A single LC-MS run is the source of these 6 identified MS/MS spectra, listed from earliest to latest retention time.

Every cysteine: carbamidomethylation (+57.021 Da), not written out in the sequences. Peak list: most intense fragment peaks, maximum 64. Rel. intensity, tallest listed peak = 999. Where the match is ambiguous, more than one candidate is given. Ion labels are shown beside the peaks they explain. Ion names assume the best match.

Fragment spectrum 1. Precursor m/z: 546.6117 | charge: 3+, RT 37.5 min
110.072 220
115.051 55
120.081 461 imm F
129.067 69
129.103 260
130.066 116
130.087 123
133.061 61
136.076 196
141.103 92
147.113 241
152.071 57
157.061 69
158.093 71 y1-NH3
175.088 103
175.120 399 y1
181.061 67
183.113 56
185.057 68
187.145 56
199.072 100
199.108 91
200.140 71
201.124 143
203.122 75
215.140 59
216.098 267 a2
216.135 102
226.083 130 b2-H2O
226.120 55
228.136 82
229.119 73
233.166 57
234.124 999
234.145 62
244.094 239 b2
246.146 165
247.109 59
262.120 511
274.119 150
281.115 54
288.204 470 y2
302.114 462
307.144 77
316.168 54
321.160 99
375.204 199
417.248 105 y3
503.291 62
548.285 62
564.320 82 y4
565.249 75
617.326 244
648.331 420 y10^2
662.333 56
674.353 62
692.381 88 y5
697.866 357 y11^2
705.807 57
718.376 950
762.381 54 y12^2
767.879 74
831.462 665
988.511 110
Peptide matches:
1. NEVGNRFEQFELR [99%]
Precursor mass error: +10.7 ppm
Bonds covered: 8 of 12
Measured neutral mass: 1636.813 Da
Probably co-isolated: NFITAEELR, charge 2, m/z 546.79; its peaks: b2 = 262.120 | b3 = 375.204 | y5 = 617.326 | y6 = 718.376 | y7 = 831.462

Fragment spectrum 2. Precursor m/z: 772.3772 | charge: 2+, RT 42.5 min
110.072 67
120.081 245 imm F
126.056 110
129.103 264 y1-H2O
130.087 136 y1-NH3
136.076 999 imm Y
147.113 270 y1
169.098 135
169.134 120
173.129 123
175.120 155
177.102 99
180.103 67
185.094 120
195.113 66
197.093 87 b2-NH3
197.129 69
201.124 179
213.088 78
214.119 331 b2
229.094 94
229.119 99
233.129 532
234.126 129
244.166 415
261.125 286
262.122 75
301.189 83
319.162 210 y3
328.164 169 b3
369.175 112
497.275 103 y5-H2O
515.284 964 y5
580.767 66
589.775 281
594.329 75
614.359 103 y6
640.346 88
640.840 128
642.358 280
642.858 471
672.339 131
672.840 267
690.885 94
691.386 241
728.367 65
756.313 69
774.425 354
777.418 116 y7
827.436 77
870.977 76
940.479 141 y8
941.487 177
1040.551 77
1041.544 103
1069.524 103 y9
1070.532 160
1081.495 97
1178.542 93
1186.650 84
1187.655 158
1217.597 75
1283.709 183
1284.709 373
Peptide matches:
1. VNNFEYYVPVGDK [99%]
Precursor mass error: +2.8 ppm
Bonds covered: 9 of 12
Measured neutral mass: 1542.740 Da

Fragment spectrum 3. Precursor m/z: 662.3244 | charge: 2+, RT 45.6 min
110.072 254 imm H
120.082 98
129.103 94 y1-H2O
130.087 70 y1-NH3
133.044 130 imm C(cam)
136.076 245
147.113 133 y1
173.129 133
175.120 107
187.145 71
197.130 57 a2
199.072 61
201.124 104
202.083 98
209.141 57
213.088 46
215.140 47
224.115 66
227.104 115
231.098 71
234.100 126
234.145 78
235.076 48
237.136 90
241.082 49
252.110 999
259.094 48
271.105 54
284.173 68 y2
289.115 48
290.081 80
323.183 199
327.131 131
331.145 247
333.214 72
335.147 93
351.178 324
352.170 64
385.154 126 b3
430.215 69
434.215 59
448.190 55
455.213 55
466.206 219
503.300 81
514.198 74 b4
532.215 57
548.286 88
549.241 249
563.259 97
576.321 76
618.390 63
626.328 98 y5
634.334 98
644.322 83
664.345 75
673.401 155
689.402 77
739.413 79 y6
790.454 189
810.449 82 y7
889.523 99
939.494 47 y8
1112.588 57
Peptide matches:
1. [Gln->pyro-Glu]-QLCEALNDLHK [90%]
Precursor mass error: +4.0 ppm
Bonds covered: 6 of 10
Measured neutral mass: 1322.634 Da
Probably co-isolated: SNSM[Oxidation]VTLGCLVK, charge 2, m/z 662.84; its peaks: b2 = 202.083 | b3 = 289.115 | y5 = 576.321 | y6 = 689.402 | y7 = 790.454 | y8 = 889.523

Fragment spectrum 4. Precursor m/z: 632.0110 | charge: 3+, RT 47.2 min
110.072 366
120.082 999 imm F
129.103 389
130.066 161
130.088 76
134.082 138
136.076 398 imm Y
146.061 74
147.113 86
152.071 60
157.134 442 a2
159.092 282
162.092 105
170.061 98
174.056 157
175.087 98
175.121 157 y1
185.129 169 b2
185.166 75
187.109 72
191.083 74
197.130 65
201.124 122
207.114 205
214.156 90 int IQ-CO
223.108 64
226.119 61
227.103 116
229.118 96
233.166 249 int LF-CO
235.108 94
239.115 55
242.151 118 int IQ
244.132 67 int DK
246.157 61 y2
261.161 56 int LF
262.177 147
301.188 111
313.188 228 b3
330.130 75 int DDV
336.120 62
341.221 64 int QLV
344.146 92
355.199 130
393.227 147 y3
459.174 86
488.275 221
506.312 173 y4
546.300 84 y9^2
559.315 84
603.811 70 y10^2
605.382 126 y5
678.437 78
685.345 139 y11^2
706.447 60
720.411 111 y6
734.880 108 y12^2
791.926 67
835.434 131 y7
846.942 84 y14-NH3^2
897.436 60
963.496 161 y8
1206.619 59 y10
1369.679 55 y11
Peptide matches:
1. AIQLVYDKQDDVLFAR [99%]
Precursor mass error: +6.1 ppm
Bonds covered: 14 of 15
Measured neutral mass: 1893.011 Da

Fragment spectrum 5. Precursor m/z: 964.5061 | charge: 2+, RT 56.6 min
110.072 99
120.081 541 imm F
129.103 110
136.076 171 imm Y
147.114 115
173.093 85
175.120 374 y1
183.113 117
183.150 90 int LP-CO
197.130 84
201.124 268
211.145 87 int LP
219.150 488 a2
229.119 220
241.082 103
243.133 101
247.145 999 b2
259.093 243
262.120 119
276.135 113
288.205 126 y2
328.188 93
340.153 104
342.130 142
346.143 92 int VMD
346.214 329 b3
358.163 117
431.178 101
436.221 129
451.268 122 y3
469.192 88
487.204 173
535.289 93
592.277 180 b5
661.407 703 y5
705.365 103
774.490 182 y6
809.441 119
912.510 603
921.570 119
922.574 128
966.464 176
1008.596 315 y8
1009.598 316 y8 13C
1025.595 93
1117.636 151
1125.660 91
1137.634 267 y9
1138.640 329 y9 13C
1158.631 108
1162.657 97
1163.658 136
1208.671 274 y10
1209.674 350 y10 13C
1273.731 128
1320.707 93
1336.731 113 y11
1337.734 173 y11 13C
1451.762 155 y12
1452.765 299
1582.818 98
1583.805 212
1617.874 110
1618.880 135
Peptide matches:
1. VFVMDQAESFLPLYLR [99%]
Precursor mass error: +3.3 ppm
Bonds covered: 12 of 15
Measured neutral mass: 1926.998 Da

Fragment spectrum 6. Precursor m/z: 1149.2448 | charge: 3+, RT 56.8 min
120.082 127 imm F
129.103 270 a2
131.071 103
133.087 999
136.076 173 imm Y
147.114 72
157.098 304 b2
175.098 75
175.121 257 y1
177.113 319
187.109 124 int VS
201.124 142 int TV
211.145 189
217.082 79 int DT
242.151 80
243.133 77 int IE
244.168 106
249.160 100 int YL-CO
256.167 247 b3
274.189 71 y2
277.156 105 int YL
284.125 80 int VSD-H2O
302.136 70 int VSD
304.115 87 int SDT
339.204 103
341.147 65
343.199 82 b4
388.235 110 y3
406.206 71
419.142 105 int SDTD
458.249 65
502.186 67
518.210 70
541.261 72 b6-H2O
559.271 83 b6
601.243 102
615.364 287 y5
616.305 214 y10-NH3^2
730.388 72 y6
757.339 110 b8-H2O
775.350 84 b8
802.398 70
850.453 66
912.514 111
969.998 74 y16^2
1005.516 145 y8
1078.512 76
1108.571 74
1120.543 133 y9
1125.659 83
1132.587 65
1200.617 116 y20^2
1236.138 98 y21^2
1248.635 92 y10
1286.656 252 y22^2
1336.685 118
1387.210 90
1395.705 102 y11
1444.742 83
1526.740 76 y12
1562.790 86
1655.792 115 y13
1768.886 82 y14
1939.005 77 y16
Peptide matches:
1. GVVSDTDTVTAANYLGLIEMFKDQFDNINVR [99%]
Precursor mass error: +7.4 ppm
Bonds covered: 21 of 30
Measured neutral mass: 3444.713 Da

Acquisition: Protein digestion was performed with trypsin. The peptide ions were fragmented by HCD; the mass spectrometer was Q Exactive HF-X.